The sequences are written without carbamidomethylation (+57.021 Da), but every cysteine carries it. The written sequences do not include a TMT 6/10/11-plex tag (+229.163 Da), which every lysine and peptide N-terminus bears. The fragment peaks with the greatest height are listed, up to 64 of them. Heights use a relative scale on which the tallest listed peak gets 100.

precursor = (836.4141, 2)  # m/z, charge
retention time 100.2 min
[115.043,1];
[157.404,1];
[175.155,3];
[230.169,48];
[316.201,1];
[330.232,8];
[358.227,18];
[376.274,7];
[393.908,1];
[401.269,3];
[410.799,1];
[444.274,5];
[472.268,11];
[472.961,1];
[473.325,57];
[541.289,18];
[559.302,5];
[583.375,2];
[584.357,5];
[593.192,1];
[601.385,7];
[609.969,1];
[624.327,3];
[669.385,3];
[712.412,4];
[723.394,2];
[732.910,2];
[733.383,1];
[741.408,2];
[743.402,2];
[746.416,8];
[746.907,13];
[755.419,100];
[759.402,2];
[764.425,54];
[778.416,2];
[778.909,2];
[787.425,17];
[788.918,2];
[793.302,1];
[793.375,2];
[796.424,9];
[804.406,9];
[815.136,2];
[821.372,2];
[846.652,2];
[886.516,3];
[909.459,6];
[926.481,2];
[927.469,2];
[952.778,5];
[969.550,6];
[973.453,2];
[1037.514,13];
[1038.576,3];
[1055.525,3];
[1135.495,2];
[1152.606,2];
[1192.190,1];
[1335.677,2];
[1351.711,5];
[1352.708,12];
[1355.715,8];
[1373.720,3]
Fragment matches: [(376.27, "y1+"), (473.33, "y2+"), (601.39, "y3+"), (886.52, "y6+"), (358.23, "b1+"), (472.27, "b2+"), (583.38, "y3-H2O+"), (584.36, "y3-NH3+"), (712.41, "y4-H2O+"), (969.55, "y7-CH4SO+"), (541.29, "b3-H3PO4+"), (821.37, "b5-CH4SO+"), (973.45, "b7-H3PO4+"), (1135.50, "b8-CH4SO+"), (330.23, "a1+"), (444.27, "a2+"), (787.43, "p-H3PO4++"), (804.41, "p-CH4SO++"), (230.17, "tag ion")]
Best hit: QNS(+79.97)M(+15.99)VGEQPK
ID confidence: high, 99%
Modified residues: phosphorylation on S3 and oxidation on M4
Formula: C61[13C]8H117N16[15N]2O25PS
Error: +1.9 ppm
Share of listed intensity explained: 43%
Bonds covered: 6 of 9
From protein: Uncharacterized protein (CHLRE_10g450450v5, A0A2K3DB52)
Taxon: Chlamydomonas reinhardtii
Order not fixed by the main ion series: S3-M4, V5-E7

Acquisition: The sample originates from Chlamydomonas reinhardtii. Sample conditions: method: TMT 6-plex, Q Exactive Plus. The digest was prepared with trypsin. Fragmentation technique: HCD.